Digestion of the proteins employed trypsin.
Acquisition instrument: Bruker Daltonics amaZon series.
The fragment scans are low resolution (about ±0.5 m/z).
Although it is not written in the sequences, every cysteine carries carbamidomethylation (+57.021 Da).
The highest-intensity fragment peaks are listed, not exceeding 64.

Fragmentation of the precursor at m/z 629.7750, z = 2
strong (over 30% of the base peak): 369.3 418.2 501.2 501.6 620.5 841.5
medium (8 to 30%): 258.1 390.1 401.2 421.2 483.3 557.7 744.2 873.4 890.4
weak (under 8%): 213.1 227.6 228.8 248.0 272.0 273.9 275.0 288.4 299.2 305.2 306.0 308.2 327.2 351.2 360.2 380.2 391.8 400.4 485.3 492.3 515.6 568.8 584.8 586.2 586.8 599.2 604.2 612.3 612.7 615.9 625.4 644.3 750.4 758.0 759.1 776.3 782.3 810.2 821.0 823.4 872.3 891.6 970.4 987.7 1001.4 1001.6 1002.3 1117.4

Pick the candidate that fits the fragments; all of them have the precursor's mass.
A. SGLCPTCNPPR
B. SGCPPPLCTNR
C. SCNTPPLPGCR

A fits best. Counting the matched b and y ions gives 17 for A, 6 for B and 3 for C.

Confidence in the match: very high
Peak labels: 369.3: y3, 483.3: y4, 744.2: y6, 841.5: y7, 421.2: y7²⁺, 1001.4: y8, 501.2: y8²⁺, 557.7: y9²⁺, 586.2: y10²⁺, 258.1: b3, 418.2: b4, 776.3: b7, 890.4: b8, 351.2: y3-H2O, 823.4: y7-H2O, 401.2: b4-NH3, 872.3: b8-H2O, 873.4: b8-NH3, 970.4: b9-NH3, 390.1: a4, 620.5: p-H2O²⁺